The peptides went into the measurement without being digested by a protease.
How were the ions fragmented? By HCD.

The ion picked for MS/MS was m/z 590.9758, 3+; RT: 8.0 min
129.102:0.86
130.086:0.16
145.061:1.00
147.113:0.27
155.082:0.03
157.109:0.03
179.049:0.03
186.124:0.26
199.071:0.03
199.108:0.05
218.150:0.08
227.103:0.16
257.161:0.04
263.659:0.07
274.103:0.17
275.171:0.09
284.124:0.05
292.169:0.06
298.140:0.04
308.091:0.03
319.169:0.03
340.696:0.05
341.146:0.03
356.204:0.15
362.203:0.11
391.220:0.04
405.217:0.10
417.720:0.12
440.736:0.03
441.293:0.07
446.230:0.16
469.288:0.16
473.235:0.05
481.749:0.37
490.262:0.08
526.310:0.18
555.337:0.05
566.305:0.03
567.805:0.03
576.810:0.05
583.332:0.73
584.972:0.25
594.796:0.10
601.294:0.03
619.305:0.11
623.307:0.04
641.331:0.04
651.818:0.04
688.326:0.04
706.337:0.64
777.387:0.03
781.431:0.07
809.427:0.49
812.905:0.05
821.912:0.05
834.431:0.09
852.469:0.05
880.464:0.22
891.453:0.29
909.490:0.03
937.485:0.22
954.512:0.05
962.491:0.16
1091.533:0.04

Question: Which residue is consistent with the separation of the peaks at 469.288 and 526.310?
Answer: Taking the difference yields 57.022, in agreement with glycine (G), residue mass 57.021.

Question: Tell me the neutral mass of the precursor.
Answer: 1769.906 Da, i.e. (m/z − 1.00728) × 3.

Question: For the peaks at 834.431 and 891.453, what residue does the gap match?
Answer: Gap: 57.022 | Match: glycine (G) | Residue mass: 57.021

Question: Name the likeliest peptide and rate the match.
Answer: RAQIGGPEAGKSEQSGAK (0.99)

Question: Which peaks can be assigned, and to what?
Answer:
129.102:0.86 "y1-H2O"
130.086:0.16 "y1-NH3"
145.061:1.00 "int SG"
147.113:0.27 "y1"
155.082:0.03 "int GP"
157.109:0.03 "none"
179.049:0.03 "none"
186.124:0.26 "int GK"
199.071:0.03 "none"
199.108:0.05 "int PE-CO"
218.150:0.08 "y2"
227.103:0.16 "int PE"
257.161:0.04 "y3-H2O"
263.659:0.07 "b5(2+)"
274.103:0.17 "none"
275.171:0.09 "y3"
284.124:0.05 "int GPE"
292.169:0.06 "b6(2+)"
298.140:0.04 "int PEA"
308.091:0.03 "none"
319.169:0.03 "none"
340.696:0.05 "b7(2+)"
341.146:0.03 "int GGPE"
356.204:0.15 "b3"
362.203:0.11 "y4"
391.220:0.04 "none"
405.217:0.10 "b8(2+)"
417.720:0.12 "y8(2+)"
440.736:0.03 "b9(2+)"
441.293:0.07 "a4"
446.230:0.16 "y9(2+)"
469.288:0.16 "b4"
473.235:0.05 "y5-NH3"
481.749:0.37 "y10(2+)"
490.262:0.08 "y5"
526.310:0.18 "b5"
555.337:0.05 "a6"
566.305:0.03 "b6-NH3"
567.805:0.03 "b12-H2O(2+)"
576.810:0.05 "b12(2+)"
583.332:0.73 "b6"
584.972:0.25 "precursor-H2O(3+)"
594.796:0.10 "y12(2+)"
601.294:0.03 "y6-H2O"
619.305:0.11 "y6"
623.307:0.04 "y13(2+)"
641.331:0.04 "b13(2+)"
651.818:0.04 "y14(2+)"
688.326:0.04 "y7-H2O"
706.337:0.64 "y7"
777.387:0.03 "b16(2+)"
781.431:0.07 "a8"
809.427:0.49 "b8"
812.905:0.05 "b17(2+)"
821.912:0.05 "none"
834.431:0.09 "y8"
852.469:0.05 "a9"
880.464:0.22 "b9"
891.453:0.29 "y9"
909.490:0.03 "a10"
937.485:0.22 "b10"
954.512:0.05 "none"
962.491:0.16 "y10"
1091.533:0.04 "y11"

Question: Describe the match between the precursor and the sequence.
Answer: The m/z should be 590.9746 in theory, so the error is +2.0 ppm.

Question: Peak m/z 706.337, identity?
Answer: Peak at m/z 706.337, assigned y7: the last 7 residues (SEQSGAK), charge 1+.

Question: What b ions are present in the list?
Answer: b3, b4, b5, b6, b7, b8, b9, b10, b12, b13, b16 and b17.